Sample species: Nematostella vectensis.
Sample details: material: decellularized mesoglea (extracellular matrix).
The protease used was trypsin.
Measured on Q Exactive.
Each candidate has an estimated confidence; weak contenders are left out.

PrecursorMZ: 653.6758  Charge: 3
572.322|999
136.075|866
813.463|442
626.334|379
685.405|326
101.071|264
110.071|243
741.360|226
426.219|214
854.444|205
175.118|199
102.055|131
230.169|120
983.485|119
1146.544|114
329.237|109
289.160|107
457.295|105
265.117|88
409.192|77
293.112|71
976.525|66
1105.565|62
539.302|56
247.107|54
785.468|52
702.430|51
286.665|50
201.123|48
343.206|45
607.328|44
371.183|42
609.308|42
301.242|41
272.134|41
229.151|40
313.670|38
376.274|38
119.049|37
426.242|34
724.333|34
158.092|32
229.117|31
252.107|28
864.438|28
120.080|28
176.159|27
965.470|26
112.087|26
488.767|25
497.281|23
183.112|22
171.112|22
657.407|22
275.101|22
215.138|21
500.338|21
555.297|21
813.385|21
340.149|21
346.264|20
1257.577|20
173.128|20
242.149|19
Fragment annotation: 175.118 y1 +R, 289.160 y2 +N, 426.219 y3 +H, 539.302 y4 +L, 626.334 y5 +S, 313.670 y5++, 741.360 y6 +D, 371.183 y6++, 854.444 y7 +L, 983.485 y8 +E, 1146.544 y9 +Y, 329.237 b1 +(+229.16)-V, 457.295 b2 +Q, 572.322 b3 +D, 685.405 b4 +L, 813.463 b5 +Q, 976.525 b6 +Y, 1105.565 b7 +E, 158.092 y1-NH3, 272.134 y2-NH3, 409.192 y3-NH3, 609.308 y5-NH3, 724.333 y6-NH3, 965.470 y8-H2O, 1257.577 y10-NH3, 555.297 b3-NH3, 301.242 a1, 657.407 a4, 785.468 a5, 173.128 int. SL-CO, 183.112 int. SL-H2O, 201.123 int. SL, 229.117 int. DL, 242.149 int. LQ, 252.107 int. HN, 265.117 int. YE-CO, 275.101 int. YE-H2O, 293.112 int. YE, 101.071 immonium Q, 102.055 immonium E, 110.071 immonium H, 112.087 immonium R-NH3, 136.075 immonium Y, 230.169 cleaved tag
Ranked matches:
1) (+229.16)-VQDLQYELDSLHNR | 0.99
PTMs: a TMT 6/10/11-plex tag on the N-terminus | Elemental formula: C82[13C]4H136N23[15N]O28 | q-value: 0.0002 | Protein match: Uncharacterized protein (NEMVEDRAFT_v1g208995, A7S9U7) | Position in protein: 675-688 | Organism: Nematostella vectensis | Neutral mass: 1958.006 Da | Stretches of unproven order: none